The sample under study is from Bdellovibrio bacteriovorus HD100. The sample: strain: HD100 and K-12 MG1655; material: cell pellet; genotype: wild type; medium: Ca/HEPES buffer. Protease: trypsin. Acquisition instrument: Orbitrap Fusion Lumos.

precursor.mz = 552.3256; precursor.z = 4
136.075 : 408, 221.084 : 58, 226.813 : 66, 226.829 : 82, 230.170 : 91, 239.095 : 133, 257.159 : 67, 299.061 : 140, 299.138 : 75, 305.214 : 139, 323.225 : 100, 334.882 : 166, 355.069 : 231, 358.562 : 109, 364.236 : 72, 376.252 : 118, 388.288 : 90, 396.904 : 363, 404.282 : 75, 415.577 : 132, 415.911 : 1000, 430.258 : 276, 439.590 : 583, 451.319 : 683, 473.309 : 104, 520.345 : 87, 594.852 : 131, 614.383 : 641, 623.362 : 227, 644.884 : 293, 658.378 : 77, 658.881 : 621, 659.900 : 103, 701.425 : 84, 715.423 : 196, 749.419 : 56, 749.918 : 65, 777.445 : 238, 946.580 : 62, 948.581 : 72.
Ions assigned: 415.91 = b7³⁺ | 451.32 = y1 | 614.38 = y2 | 658.88 = b8²⁺ | 439.59 = b8³⁺ | 136.08 = imm. Y | 396.90 = b6³⁺ | 777.45 = y3 | 623.36 = b7²⁺ | 715.42 = b9²⁺ | 334.88 = b4³⁺ | 305.21 = cleaved tag | 594.85 = b6²⁺ | 376.25 = b1 | 358.56 = b5³⁺ | 473.31 = b3²⁺ | 257.16 = b2²⁺
Ranked matches:
1. (+304.21)-AHK(+304.21)GADGALYYK(+304.21) 99%
Mods: a TMTpro tag on the N-terminus, a TMTpro tag on K3 and a TMTpro tag on K12
Theoretical neutral mass: 2205.2728 Da
Error: +0.2 ppm
Matched intensity: 70%
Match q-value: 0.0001
Protein: Large ribosomal subunit protein bL32 (rpmF, Q6MLJ4)
Species: Bdellovibrio bacteriovorus
Observed mass: 2205.273 Da
Order taken from the database: none